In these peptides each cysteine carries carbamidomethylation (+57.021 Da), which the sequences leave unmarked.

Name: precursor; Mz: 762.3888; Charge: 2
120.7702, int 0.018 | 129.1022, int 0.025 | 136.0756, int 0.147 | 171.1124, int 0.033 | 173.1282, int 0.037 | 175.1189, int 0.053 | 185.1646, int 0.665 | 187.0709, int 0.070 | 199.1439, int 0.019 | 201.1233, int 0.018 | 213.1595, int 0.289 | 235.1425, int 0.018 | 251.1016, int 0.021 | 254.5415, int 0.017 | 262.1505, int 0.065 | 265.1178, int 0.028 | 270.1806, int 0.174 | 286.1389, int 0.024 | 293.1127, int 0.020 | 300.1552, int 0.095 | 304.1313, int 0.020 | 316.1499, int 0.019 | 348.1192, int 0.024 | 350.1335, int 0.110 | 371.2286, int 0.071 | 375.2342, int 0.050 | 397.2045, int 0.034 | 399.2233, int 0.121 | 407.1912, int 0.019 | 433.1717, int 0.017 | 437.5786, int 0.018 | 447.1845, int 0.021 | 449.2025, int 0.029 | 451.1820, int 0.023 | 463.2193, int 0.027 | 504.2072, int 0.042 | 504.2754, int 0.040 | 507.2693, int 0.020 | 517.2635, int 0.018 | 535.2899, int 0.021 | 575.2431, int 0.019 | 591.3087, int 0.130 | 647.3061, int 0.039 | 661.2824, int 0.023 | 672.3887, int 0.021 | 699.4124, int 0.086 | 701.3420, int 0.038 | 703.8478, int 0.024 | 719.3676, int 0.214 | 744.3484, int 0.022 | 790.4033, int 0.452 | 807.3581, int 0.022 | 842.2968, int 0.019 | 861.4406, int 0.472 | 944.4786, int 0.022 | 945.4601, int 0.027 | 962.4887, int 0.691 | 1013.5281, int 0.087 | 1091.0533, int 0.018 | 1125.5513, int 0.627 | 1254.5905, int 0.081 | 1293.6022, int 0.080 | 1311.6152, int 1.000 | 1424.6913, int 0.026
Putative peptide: VIGEYTAAQSEISR
Probability: 0.99
Modified residues: none
Theoretical neutral mass: 1522.7627 Da
Precursor mass error: +0.2 ppm
Explained intensity: 89%
Bonds covered: 13 of 13
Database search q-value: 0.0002
Protein: Putative Uncharacterized membrane-associated protein (NVIE_015120, A0A060HRC9)
Location: 264-277
Fragment assignments: 136.0756 Y immonium; 171.1124 int IG; 173.1282 int IS-CO; 175.1189 y1; 185.1646 a2; 187.0709 int GE; 201.1233 int IS; 213.1595 b2; 262.1505 y2; 265.1178 int YT; 270.1806 b3; 293.1127 int EY; 300.1552 int IGE; 350.1335 int GEY; 371.2286 a4; 375.2342 y3; 399.2233 b4; 407.1912 int YTAA; 451.1820 int GEYT; 463.2193 int IGEY; 504.2754 y4; 591.3087 y5; 647.3061 y12-H2O²⁺; 703.8478 y13-H2O²⁺; 719.3676 y6; 790.4033 y7; 861.4406 y8; 944.4786 y9-H2O; 945.4601 y9-NH3; 962.4887 y9; 1125.5513 y10; 1254.5905 y11; 1293.6022 y12-H2O; 1311.6152 y12; 1424.6913 y13

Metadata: Sample origin: Nitrososphaera viennensis EN76. Experimental condition: strain: EN76; material: membrane fraction; medium: freshwater medium with ammonium chloride and pyruvate; setting: continuous bioreactor culture; extract: n-dodecyl-beta-D-maltoside solubilised membrane proteins, gel bands. Peptides were produced with trypsin as the protease. Mass spectrometer used: Q Exactive HF. Fragments with a clear isotope pattern were recalculated as singly charged ions.